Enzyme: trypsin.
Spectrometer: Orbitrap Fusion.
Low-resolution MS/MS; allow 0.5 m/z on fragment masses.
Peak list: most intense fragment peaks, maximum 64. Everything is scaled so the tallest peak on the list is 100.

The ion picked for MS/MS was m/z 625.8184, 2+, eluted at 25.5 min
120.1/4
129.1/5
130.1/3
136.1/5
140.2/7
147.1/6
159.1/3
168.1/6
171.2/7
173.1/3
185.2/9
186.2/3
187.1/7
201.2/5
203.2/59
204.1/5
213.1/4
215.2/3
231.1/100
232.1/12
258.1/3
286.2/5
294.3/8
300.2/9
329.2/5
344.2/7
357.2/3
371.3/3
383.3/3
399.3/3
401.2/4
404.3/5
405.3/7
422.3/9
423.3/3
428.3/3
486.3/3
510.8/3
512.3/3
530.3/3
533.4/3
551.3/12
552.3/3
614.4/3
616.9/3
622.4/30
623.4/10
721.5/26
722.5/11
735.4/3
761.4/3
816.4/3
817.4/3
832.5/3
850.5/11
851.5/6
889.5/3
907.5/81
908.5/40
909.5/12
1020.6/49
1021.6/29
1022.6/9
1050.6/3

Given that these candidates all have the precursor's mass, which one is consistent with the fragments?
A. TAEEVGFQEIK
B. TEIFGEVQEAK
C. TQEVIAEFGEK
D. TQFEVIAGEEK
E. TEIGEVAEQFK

TEIGEVAEQFK, labeled E. Matches (b and y ions) = 4 for A, 6 for B, 3 for C, 5 for D and 14 for E.

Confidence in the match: 0.99
Peak labels:
b2 231.1
y8 907.5
a2 203.2
y9 1020.6
y8 isotope 908.5
y5 622.4
y9 isotope 1021.6
y6 721.5
y4 551.3
y7 850.5
y6 isotope 722.5
y5 isotope 623.4
y3 422.3
y2 294.3
y3-17 405.3
b3 344.2
y7 isotope 851.5
y1 147.1
y3-18 404.3
y1-18 129.1
Imm-F 120.1
b4 401.2
b2-18 213.1
y4 isotope 552.3
b5 530.3
y4-18 533.4
y3 isotope 423.3
y8-18 889.5
b5-18 512.3
precursor-18(2+) 616.9
y9(2+) 510.8
y7-18 832.5
b4-18 383.3